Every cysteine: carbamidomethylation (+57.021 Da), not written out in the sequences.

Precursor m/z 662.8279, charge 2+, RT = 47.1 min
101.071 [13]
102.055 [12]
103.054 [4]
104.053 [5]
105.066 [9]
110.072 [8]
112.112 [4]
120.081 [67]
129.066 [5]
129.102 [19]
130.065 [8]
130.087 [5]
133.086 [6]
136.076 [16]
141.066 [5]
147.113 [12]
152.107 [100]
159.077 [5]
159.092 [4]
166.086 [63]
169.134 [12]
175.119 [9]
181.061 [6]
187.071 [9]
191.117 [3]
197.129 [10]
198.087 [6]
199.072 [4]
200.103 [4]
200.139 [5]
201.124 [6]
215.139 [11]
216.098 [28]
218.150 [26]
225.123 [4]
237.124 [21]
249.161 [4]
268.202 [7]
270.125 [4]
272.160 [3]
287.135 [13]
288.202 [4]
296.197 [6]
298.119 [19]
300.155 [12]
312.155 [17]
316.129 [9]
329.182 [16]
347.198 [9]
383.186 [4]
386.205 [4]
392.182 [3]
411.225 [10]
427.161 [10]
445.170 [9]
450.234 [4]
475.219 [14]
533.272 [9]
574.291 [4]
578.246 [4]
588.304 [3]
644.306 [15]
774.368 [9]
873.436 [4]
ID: ADLYDK[Crotonyl]VSQAF (confidence 90%)
Modifications: crotonylation on K6
Elemental formula: C61H89N13O20
Monoisotopic mass: 1323.6347 Da
Precursor error: +5.0 ppm
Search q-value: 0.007
Species: Escherichia coli
Neutral mass: 1323.641 Da
Specificity: one end was not made by the enzyme
Order taken from the database: A1-D2, Y4-D5, S8-Q9
Matched peaks: 120.081 (F immonium); 166.086 (y1+); 237.124 (y2+); 136.076 (Y immonium); 475.219 (internal YDK[Crotonyl]); 101.071 (Q immonium); 287.135 (internal SQA); 300.155 (b3+); 411.225 (internal DK[Crotonyl]V); 187.071 (b2+); 774.368 (b6+); 533.272 (y5-H2O+); 159.077 (a2+); 578.246 (b5+); 574.291 (internal YDK[Crotonyl]V); 873.436 (b7+); 386.205 (internal VSQA); 392.182 (internal DLY); 588.304 (internal LYDK[Crotonyl]); 272.160 (a3+)

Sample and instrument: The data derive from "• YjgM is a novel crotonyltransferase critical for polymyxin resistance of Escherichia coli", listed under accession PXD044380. Derived from Escherichia coli. Sample conditions: material: whole-cell protein; genotype: wild type; extract: crotonyl-lysine peptide enrichment. The peptides come from proteins digested with trypsin. Which instrument and fragmentation? Q Exactive and HCD.